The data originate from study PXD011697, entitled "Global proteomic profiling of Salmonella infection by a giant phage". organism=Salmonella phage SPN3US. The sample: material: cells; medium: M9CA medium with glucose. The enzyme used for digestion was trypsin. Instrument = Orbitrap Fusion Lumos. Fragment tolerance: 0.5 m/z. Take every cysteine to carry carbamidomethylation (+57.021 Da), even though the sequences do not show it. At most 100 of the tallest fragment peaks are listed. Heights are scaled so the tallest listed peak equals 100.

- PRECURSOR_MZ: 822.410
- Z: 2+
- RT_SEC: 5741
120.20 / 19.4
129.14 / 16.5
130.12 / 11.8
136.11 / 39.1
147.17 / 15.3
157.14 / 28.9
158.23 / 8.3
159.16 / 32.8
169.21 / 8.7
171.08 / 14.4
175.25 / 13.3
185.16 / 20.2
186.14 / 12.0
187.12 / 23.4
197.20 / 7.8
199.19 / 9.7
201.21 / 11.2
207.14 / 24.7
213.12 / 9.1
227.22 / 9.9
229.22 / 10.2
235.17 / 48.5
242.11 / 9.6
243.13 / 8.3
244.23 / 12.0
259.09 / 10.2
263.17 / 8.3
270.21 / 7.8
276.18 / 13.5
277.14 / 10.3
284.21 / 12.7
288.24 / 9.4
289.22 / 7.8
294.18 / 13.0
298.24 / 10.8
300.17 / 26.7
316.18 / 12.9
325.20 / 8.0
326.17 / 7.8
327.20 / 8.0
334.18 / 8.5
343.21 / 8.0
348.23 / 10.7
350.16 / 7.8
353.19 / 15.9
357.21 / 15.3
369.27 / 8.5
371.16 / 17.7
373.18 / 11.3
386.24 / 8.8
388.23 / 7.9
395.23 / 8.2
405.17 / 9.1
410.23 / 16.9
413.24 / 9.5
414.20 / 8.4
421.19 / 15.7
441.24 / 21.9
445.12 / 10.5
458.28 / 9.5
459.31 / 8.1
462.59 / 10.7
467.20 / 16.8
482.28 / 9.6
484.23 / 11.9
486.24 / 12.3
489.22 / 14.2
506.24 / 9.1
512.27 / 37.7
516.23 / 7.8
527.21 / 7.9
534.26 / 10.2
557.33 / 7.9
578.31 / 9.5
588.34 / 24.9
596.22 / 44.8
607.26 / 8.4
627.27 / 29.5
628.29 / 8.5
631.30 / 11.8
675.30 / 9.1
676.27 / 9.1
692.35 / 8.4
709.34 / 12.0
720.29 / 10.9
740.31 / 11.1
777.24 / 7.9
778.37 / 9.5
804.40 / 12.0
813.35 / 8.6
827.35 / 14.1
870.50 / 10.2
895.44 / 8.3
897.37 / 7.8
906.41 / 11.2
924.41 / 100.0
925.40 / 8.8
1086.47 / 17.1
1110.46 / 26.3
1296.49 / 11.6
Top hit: YALGEWPSLN[Deamidated]AFFK 99%
Modified residues: deamidation on N10
Chemical formula: C81H110N16O21
Calculated mass: 1642.8031 Da
Bonds covered: 12 of 13
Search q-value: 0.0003
Organism: Salmonella phage
Residues whose order the peaks leave open: Y1-A2
Explained peaks: 120.20 immonium F; 129.14 y1-H2O; 147.17 y1; 159.16 immonium W; 207.14 a2; 235.17 b2; 276.18 y2-H2O; 294.18 y2; 348.23 b3; 388.23 b4-NH3; 405.17 b4; 441.24 y3; 506.24 a5; 512.27 y4; 516.23 b5-H2O; 534.26 b5; 627.27 y5; 628.29 y5 isotope; 692.35 a6; 720.29 b6; 740.31 y6; 813.35 prec-H2O++; 827.35 y7; 924.41 y8; 925.40 y8 isotope; 1110.46 y9; 1296.49 y11